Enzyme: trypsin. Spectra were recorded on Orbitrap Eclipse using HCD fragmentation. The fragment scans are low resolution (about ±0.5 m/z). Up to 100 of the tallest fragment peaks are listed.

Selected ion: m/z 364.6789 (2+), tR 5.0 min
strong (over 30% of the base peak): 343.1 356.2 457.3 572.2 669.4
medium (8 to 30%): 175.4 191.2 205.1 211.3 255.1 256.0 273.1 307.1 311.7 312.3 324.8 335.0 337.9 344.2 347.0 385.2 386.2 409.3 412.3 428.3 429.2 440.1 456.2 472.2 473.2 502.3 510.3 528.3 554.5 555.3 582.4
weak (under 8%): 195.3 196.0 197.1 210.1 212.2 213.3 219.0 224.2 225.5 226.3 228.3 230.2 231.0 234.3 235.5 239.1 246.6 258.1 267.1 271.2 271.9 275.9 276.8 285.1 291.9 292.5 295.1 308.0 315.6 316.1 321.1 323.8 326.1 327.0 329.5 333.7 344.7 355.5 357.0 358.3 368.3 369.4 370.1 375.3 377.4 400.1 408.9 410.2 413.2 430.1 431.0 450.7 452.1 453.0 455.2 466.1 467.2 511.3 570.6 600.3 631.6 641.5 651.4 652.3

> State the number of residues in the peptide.
A total of 7 residues.

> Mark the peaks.
y1 +R at 175.4 | y3 +AP at 343.1 | b4 at 386.2 | b5 +A at 457.3 | b6 +P at 554.5

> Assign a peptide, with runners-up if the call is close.
1) AGPC(cam)APR | 0.95

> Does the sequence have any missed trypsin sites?
Zero missed sites.

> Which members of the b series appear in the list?
b4, b5 and b6.